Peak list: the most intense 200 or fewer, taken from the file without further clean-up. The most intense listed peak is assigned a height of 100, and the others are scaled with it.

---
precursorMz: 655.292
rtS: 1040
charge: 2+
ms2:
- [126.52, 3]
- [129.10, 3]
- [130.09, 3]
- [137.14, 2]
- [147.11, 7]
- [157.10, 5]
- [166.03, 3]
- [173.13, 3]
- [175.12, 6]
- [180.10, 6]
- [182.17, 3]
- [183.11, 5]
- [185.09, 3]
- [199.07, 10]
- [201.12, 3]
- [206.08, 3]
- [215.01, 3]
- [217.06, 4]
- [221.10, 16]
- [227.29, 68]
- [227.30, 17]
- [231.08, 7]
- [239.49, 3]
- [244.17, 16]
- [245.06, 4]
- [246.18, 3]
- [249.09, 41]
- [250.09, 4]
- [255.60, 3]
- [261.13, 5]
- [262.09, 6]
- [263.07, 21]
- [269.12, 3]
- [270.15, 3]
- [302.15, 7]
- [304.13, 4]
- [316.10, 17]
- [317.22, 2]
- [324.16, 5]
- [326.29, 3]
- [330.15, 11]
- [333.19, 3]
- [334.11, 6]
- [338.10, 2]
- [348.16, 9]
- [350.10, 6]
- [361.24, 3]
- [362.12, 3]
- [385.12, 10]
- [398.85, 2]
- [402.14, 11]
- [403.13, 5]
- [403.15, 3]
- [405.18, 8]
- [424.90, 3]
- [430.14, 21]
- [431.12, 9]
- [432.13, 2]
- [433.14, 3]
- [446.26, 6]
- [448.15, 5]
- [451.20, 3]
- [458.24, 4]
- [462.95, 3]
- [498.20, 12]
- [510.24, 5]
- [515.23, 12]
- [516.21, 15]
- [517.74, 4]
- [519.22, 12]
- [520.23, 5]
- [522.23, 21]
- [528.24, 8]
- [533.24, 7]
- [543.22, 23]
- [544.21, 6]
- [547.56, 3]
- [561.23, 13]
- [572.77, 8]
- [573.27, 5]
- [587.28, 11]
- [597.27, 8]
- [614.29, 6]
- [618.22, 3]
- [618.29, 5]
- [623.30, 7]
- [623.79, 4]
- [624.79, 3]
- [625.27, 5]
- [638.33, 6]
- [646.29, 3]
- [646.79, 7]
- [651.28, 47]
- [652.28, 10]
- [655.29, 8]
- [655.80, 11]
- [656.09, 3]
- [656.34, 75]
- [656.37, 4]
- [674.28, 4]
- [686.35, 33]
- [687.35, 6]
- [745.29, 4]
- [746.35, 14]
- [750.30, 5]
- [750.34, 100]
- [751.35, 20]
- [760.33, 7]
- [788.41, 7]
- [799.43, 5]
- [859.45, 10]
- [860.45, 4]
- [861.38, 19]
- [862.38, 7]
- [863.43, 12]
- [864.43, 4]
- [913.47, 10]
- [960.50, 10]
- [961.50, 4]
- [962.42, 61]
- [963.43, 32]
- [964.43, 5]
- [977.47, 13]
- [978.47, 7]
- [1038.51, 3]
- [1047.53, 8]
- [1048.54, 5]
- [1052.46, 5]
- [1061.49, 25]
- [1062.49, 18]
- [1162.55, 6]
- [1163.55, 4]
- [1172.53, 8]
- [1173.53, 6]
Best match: M(ox)TVTDQVN(deam)C(cam)PK
How sure: near certain
Modified residues: oxidation on M1, deamidation on N8 and carbamidomethylation on C9
Theoretical neutral mass: 1308.5690 Da
Backbone bonds with an ion: 9 of 10
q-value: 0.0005
Protein's organism: Homo sapiens
Order not fixed by the main ion series: N8-C9
Annotated peaks:
962.42 y8
249.09 b2
963.43 y8 M+1
1061.49 y9
861.38 y7
1062.49 y9 M+1
244.17 y2
221.10 a2
746.35 y6
519.22 y4
655.80 precursor^2+ M+1
330.15 b3-18
348.16 b3
655.29 precursor^2+
572.77 y10-18^2+
623.30 precursor-64^2+
231.08 b2-18
862.38 y7 M+1
147.11 y1
1162.55 y10
520.23 y4 M+1
618.29 y5
573.27 y10-18^2+ M+1
964.43 y8 M+2
250.09 b2 M+1
1163.55 y10 M+1
674.28 b6-18
646.29 precursor-18^2+
130.09 y1-17
185.09 b2-64
129.10 y1-18

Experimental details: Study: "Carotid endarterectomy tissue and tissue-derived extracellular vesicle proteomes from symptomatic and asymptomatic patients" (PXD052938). The sample originates from Homo sapiens. Digestion enzyme: trypsin. The fragmentation method was HCD, and the measurements were made on Orbitrap Exploris 480.